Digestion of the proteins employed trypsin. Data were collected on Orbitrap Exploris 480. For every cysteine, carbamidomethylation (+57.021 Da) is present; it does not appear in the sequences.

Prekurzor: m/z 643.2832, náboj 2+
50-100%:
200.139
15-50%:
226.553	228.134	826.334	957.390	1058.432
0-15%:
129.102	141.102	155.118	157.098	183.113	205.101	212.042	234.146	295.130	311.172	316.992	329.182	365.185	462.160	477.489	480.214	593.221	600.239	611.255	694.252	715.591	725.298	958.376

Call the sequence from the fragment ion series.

Neutral precursor mass: 1284.552 Da, from m/z 643.2832 at charge 2+.

y series | from C-terminus | start H2O + H+ (19.018):
y2 234.146: +215.128 = perhaps K + S (order unknown)
y3 365.185: +131.039 = M
y4 480.214: +115.029 = D
y5 611.255: +131.041 = M
y6 725.298: +114.043 = N
y7 826.334: +101.036 = T
y8 957.390: +131.056 = M
y9 1058.432: +101.042 = T
Subtract the last y ion from the whole peptide (MH+): 227.13 = perhaps A + R, or L/I + N, or Q + V (order unknown)

Series: b; read from: N-terminus; start: a proton (1.007):
b2 228.134: +227.127 = perhaps A + R, or L/I + N, or Q + V (order unknown)
b3 329.182: +101.048 = T

Reading, N- to C-terminus: {227.127}TMTNMDM{215.128} (unresolved stretches are given as masses).

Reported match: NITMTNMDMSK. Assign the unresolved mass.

- NI: calculated 227.127, observed 227.127
- SK: calculated 215.127, observed 215.128
Whole peptide: calculated 1284.551 Da, measured 1284.552.

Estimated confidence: 0.99
Annotated peaks: [(234.146, "y2"), (365.185, "y3"), (480.214, "y4"), (611.255, "y5"), (725.298, "y6"), (826.334, "y7"), (957.390, "y8"), (1058.432, "y9"), (228.134, "b2"), (329.182, "b3"), (129.102, "y1-H2O"), (311.172, "b3-H2O"), (200.139, "a2")]